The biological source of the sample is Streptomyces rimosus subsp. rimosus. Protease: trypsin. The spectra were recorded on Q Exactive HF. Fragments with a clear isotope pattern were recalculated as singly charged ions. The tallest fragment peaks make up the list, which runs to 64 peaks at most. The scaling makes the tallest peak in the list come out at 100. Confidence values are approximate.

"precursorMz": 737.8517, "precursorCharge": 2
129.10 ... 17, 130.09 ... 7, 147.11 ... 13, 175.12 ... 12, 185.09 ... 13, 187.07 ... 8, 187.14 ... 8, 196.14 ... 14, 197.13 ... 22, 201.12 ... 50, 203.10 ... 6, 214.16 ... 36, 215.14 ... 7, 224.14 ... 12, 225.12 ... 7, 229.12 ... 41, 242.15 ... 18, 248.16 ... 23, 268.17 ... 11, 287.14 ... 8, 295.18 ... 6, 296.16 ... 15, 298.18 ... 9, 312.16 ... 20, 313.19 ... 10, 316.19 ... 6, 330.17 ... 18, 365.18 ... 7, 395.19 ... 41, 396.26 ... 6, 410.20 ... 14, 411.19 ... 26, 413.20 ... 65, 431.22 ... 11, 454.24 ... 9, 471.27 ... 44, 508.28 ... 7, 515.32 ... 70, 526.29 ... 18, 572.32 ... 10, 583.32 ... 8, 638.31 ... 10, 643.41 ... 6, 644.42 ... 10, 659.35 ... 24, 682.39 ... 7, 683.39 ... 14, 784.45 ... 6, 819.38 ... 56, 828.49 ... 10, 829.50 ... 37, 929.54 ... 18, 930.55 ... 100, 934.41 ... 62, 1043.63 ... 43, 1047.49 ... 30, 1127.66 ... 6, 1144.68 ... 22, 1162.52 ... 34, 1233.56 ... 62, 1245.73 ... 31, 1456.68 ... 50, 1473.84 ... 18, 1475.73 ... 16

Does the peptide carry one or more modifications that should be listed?
Yes, specifically carbamidomethylation on C7.

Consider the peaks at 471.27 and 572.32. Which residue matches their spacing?
The difference is 101.05, which corresponds to threonine (T), residue mass 101.05.

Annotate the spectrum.
  175.12 y1
  214.16 a2
  224.14 b2-H2O
  225.12 b2-NH3
  242.15 b2
  295.18 b3-H2O
  296.16 b3-NH3
  313.19 b3
  410.20 b4-H2O
  411.19 b4-NH3
  454.24 y4-NH3
  471.27 y4
  572.32 y5
  659.35 y6
  819.38 y7
  934.41 y8
  1047.49 y9
  1162.52 y10
  1233.56 y11

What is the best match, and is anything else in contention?
QLADLDC[+57.0215]STPQAR
Posterior probability: 99%

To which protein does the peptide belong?
Protein translocase subunit SecD (secD, A0ABY3ZA68), residues 235 to 247.

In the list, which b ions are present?
b2 and b3.

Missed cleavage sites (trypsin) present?
None were missed.

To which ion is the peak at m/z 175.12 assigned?
Identity of m/z 175.12: y1 - the last residue (R), charge 1+.